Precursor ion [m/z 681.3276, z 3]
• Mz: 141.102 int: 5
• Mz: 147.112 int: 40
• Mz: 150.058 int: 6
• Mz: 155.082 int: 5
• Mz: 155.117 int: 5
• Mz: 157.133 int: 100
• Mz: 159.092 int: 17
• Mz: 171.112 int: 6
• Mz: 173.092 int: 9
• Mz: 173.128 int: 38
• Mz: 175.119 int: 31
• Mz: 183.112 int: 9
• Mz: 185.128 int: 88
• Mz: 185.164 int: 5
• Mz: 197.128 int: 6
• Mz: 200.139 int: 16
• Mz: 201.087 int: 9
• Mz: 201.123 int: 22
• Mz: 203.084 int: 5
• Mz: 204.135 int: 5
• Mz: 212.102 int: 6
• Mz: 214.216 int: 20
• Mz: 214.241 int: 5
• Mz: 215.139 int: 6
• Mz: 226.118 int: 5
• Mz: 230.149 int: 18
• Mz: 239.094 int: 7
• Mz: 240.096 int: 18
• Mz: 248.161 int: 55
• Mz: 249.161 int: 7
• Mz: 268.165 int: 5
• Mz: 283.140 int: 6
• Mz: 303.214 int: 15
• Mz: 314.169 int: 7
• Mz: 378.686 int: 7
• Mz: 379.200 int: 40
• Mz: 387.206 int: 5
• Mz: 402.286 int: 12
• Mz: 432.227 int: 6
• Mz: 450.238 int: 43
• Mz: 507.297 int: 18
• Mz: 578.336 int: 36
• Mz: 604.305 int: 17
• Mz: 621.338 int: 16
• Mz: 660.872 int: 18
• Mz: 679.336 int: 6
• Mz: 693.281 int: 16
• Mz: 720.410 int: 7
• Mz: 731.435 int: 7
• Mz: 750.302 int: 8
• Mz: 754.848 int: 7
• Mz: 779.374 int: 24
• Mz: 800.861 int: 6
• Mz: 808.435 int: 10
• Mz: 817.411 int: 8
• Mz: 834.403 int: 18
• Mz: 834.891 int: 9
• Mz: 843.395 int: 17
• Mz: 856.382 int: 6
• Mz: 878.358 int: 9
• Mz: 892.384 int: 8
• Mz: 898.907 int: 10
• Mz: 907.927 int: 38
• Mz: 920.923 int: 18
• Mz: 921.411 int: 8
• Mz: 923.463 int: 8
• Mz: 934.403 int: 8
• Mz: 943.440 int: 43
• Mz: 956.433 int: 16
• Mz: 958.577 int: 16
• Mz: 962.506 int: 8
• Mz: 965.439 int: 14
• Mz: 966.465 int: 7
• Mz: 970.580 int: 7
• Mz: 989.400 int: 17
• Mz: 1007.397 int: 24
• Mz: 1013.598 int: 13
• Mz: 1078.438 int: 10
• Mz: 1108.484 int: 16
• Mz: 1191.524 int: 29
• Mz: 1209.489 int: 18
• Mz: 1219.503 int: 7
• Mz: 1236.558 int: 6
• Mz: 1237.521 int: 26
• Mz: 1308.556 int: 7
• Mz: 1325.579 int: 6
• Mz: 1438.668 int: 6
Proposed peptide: not identified

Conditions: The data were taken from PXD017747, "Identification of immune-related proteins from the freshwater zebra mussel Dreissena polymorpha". Organism(s): Dreissena polymorpha. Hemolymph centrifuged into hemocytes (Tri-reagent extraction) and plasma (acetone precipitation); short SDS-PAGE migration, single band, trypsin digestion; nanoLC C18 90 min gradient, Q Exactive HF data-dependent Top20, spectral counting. Peptides were produced with trypsin as the protease. Data were collected on Q Exactive HF.